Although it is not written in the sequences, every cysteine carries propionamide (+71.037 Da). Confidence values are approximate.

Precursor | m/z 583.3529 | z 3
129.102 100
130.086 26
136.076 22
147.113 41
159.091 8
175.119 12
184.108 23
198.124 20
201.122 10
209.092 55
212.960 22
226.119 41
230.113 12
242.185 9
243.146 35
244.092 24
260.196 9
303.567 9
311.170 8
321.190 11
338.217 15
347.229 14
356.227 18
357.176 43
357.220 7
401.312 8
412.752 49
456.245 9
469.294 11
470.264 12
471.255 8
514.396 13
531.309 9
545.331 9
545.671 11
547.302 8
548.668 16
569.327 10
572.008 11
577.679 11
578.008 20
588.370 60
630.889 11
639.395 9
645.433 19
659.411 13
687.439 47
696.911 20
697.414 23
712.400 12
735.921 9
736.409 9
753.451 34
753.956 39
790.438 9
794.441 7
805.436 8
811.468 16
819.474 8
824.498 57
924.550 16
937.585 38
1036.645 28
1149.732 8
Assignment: NKLDQIVIHVGALSLK [very strong, 99%]
Molecular formula: C79H138N22O22
Monoisotopic mass: 1747.0356 Da
Matched intensity: 72%
From protein: N-acetylneuraminate lyase (NPL, Q29RY9)
Identified fragments:
129.102 100 y(1)-H2O
130.086 26 y(1)-NH3
136.076 22 none
147.113 41 y(1)
159.091 8 none
175.119 12 none
184.108 23 none
198.124 20 none
201.122 10 internal LS
209.092 55 none
212.960 22 none
226.119 41 b(2)-NH3
230.113 12 none
242.185 9 y(2)-H2O
243.146 35 b(2)
244.092 24 internal DQ
260.196 9 y(2)
303.567 9 none
311.170 8 none
321.190 11 none
338.217 15 b(3)-H2O
347.229 14 y(3)
356.227 18 b(3)
357.176 43 internal LDQ
357.220 7 none
401.312 8 none
412.752 49 y(8)^2
456.245 9 internal DQIV
469.294 11 y(9)^2
470.264 12 none
471.255 8 b(4)
514.396 13 none
531.309 9 b(9)^2
545.331 9 none
545.671 11 none
547.302 8 none
548.668 16 none
569.327 10 none
572.008 11 none
577.679 11 precursor-NH3^3
578.008 20 precursor-NH3^3+i
588.370 60 y(6)
630.889 11 y(12)-NH3^2
639.395 9 y(12)^2
645.433 19 none
659.411 13 none
687.439 47 y(7)
696.911 20 y(13)^2
697.414 23 y(13)^2+i
712.400 12 b(6)
735.921 9 b(14)-H2O^2
736.409 9 b(14)-NH3^2
753.451 34 y(14)^2
753.956 39 y(14)^2+i
790.438 9 none
794.441 7 b(7)-NH3
805.436 8 none
811.468 16 b(7)
819.474 8 none
824.498 57 y(8)
924.550 16 b(8)
937.585 38 y(9)
1036.645 28 y(10)
1149.732 8 y(11)

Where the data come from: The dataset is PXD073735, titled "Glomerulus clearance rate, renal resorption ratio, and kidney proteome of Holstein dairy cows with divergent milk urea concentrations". Taxon: Bos taurus. Experimental condition: strain: German Holstein; material: kidney cortex and medulla; medium: total mixed ration, 15% crude protein. Digestion of the proteins employed trypsin. MS used: Q Exactive HF.